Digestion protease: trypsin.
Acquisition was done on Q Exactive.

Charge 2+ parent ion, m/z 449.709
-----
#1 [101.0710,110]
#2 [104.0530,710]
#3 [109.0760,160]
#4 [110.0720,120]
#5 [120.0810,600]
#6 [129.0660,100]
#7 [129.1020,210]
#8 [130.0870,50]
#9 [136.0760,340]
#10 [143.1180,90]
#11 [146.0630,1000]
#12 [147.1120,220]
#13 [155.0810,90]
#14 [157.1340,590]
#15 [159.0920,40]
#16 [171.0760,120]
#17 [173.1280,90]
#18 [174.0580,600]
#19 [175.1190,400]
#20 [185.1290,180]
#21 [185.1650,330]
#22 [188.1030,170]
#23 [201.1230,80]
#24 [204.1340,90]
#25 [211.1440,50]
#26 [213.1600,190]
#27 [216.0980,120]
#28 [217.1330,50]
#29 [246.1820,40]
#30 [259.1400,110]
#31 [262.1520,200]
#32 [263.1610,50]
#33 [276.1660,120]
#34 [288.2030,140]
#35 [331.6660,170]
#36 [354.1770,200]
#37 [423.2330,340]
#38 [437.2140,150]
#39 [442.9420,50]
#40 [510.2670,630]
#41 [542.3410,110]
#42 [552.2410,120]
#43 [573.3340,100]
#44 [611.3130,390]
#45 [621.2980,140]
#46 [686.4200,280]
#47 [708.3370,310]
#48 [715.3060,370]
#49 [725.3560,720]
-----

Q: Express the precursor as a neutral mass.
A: From (m/z − 1.00728) × 2 we get 897.403 Da.

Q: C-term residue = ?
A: That is arginine (R).

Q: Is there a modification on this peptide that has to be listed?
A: Yes, it bears acetylation on the N-terminus.

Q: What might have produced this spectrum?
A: (ac)-MNTSFTR
P(correct): 99%

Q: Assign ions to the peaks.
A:
146.06	a1
725.36	y6
104.05	Imm-M
510.27	y4
120.08	Imm-F
174.06	b1
175.12	y1
611.31	y5
423.23	y3
354.18	y6-H2O(2+)
188.10	int. NT-CO
216.10	int. NT
276.17	y2
259.14	y2-NH3